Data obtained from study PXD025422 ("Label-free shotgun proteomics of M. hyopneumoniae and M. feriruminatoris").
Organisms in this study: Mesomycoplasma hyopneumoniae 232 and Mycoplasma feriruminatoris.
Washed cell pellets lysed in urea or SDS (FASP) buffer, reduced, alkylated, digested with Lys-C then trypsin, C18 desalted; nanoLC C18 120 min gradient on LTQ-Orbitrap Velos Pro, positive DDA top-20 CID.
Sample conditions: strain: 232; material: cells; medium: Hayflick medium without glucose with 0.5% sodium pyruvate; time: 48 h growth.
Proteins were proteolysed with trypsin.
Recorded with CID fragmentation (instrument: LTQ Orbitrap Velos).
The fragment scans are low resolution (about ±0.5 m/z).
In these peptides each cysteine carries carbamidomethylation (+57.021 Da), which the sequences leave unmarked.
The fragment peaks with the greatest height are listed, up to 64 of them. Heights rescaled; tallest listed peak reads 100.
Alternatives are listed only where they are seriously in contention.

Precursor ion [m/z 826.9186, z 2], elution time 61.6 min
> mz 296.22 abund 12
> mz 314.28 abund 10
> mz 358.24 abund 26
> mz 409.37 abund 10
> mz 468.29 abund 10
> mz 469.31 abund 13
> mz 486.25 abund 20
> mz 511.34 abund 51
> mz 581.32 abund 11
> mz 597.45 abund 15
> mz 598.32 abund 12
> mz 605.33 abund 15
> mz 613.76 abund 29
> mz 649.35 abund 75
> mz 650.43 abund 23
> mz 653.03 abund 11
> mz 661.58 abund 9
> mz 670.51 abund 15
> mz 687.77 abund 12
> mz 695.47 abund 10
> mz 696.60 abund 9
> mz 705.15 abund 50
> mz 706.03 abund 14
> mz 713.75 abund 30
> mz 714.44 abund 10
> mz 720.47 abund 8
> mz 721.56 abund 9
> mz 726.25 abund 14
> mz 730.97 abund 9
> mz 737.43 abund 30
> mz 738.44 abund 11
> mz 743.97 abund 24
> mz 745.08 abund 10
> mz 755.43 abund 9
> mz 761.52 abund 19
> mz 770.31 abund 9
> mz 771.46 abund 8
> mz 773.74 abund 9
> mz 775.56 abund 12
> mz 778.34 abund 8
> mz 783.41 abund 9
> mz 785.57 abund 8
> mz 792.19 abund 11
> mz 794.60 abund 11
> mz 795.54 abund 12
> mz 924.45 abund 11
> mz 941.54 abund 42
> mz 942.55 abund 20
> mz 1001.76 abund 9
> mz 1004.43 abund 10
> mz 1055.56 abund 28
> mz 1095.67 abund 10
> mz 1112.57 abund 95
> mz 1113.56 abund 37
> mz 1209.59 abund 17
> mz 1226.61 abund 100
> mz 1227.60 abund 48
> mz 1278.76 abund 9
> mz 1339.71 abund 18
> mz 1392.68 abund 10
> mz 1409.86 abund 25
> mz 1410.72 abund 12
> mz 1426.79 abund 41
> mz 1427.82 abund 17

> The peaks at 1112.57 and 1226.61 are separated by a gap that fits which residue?
gap=114.04; residue=asparagine (N); residue mass=114.04

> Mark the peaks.
ion	m/z
y(3)	358.24
y(4)	486.25
y(5)	649.35
y(7)	941.54
y(8)	1055.56
y(9)	1112.57
y(10)	1226.61
y(11)	1339.71
y(11)++	670.51
y(12)	1426.79
b(3)	314.28
b(9)	1004.43
b(12)	1409.86
y(4)-H2O	468.29
y(4)-NH3	469.31
y(7)-NH3	924.45
y(10)-NH3	1209.59
b(3)-H2O	296.22
b(4)-H2O	409.37
b(6)-NH3	581.32
b(7)-NH3	695.47
b(11)-NH3	1278.76
b(12)-NH3	1392.68
y(5) iso1	650.43
y(7) iso1	942.55
y(9) iso1	1113.56
y(10) iso1	1227.60
b(12) iso1	1410.72
y(12) iso1	1427.82

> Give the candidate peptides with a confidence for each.
LISINGNEYYQNPK, 0.99

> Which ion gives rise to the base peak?
m/z 1226.61 corresponds to y(10), i.e. the last 10 residues (NGNEYYQNPK), charge 1+.

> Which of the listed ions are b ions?
b3, b9 and b12.